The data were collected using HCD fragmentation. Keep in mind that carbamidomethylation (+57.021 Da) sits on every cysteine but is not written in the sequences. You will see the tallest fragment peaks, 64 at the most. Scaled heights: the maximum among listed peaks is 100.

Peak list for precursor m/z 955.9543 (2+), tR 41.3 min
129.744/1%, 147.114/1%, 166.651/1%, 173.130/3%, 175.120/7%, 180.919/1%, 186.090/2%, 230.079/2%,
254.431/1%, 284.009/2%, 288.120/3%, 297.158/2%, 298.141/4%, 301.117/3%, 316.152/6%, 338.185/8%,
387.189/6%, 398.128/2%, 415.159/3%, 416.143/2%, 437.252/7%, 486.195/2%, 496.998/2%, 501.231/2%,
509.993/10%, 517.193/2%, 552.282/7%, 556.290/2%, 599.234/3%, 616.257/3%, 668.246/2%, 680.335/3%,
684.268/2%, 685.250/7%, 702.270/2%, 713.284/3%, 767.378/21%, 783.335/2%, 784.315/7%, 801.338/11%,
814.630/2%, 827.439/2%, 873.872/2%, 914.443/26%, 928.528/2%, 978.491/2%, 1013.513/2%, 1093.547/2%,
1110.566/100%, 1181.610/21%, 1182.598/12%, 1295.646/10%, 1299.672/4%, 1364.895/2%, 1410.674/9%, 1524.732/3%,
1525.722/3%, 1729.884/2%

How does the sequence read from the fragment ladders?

For precursor m/z 955.9543 and charge 2+: neutral mass 1909.894 Da.

y series from the C-terminal end, starting value H2O + H+ (19.018):
y1 175.120: +156.102 = R
y2 338.185: +163.065 = Y
y3 437.252: +99.067 = V
y4 552.282: +115.030 = D
y5 680.335: +128.053 = Q
y6 767.378: +87.043 = S
y7 914.443: +147.065 = F
y8 1013.513: +99.070 = V
y9 1110.566: +97.053 = P
y10 1181.610: +71.044 = A
y11 1295.646: +114.036 = N
y12 1410.674: +115.028 = D
y13 1524.732: +114.058 = N
End of the y ladder to MH+: 386.17 = an open gap

b series read N-terminus first; origin at a proton (1.007):
b ion 316.152: +315.145 = an open gap
b ion 387.189: +71.037 = A
b ion 501.231: +114.042 = N
b ion 616.257: +115.026 = D
b ion 801.338: +185.081 = a gap that fits A + N, or G + Q (order open)

That gives (315.145 Da)ANDNAPVFSQDVYR; these steps do not settle the rest.

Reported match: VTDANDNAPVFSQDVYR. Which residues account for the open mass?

315.145 = VTD (calculated 315.143)
Whole peptide: calculated 1909.881 Da, measured 1909.894.

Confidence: high
What each peak is: [(173.130, "a2"), (175.120, "y1"), (186.090, "int. AN"), (230.079, "int. ND"), (288.120, "int. TDA"), (298.141, "b3-H2O"), (301.117, "int. DAN"), (316.152, "b3"), (338.185, "y2"), (387.189, "b4"), (415.159, "int. ANDN"), (416.143, "int. DAND"), (437.252, "y3"), (501.231, "b5"), (552.282, "y4"), (599.234, "b6-NH3"), (616.257, "b6"), (680.335, "y5"), (713.284, "b7-NH3"), (767.378, "y6"), (783.335, "b8-H2O"), (784.315, "b8-NH3"), (801.338, "b8"), (914.443, "y7"), (1013.513, "y8"), (1093.547, "y9-NH3"), (1110.566, "y9"), (1181.610, "y10"), (1295.646, "y11"), (1410.674, "y12"), (1524.732, "y13")]